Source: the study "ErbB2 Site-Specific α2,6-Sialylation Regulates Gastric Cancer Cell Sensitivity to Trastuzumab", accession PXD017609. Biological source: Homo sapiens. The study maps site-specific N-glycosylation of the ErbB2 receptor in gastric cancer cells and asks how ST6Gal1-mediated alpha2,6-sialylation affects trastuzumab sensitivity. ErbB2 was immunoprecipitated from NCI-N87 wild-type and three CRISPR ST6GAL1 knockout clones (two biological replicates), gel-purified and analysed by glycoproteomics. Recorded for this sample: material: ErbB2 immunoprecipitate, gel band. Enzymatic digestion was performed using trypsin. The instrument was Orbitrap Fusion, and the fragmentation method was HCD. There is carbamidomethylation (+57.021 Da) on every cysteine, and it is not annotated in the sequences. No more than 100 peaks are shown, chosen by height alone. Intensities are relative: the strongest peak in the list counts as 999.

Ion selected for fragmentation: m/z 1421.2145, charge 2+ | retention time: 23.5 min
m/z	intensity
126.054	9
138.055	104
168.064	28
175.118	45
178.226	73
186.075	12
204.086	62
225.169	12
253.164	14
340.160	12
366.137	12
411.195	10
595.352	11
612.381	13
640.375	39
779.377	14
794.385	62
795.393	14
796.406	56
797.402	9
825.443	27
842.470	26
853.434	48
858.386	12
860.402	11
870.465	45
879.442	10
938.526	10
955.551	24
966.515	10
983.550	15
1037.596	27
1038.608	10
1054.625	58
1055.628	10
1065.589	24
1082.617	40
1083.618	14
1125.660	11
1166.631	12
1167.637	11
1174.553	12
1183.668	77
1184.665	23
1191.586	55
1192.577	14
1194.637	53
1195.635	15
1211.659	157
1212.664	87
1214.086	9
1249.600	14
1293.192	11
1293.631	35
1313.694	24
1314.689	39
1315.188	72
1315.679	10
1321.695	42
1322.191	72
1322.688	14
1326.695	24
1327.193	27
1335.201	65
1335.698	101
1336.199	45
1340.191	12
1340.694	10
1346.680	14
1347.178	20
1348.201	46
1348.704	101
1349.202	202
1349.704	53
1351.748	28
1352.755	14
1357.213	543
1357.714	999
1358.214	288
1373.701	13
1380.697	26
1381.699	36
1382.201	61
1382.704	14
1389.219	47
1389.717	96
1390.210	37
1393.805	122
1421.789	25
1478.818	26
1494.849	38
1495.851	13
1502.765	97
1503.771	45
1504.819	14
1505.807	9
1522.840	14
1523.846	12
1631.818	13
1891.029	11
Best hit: RLLQETELVEPLTPSGAM[+15.9949]PNQAQM[+15.9949]R
Probability: 0.90
Alternatives: none in contention
Molecular formula: C119H201N35O41S2; Bonds covered: 8 of 24; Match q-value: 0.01
Peak annotations: 175.12 is y1, 860.40 is y7, 640.38 is b5, 870.47 is b7, 983.55 is b8, 1082.62 is b9, 1211.66 is b10, 1522.84 is b13, 796.41 is y7-64, 253.16 is b2-17, 853.43 is b7-17, 966.52 is b8-17, 1065.59 is b9-17, 1194.64 is b10-17, 1504.82 is b13-18, 612.38 is a5, 842.47 is a7, 955.55 is a8, 1054.63 is a9, 1183.67 is a10, 1494.85 is a13, 1389.22 is p-64^2, 1055.63 is a9 isotope, 1083.62 is b9 isotope, 1184.67 is a10 isotope, 1195.64 is b10-17 isotope, 1212.66 is b10 isotope, 1389.72 is p-64^2 isotope, 1390.21 is p-64^2 2nd isotope, 1495.85 is a13 isotope, 1523.85 is b13 isotope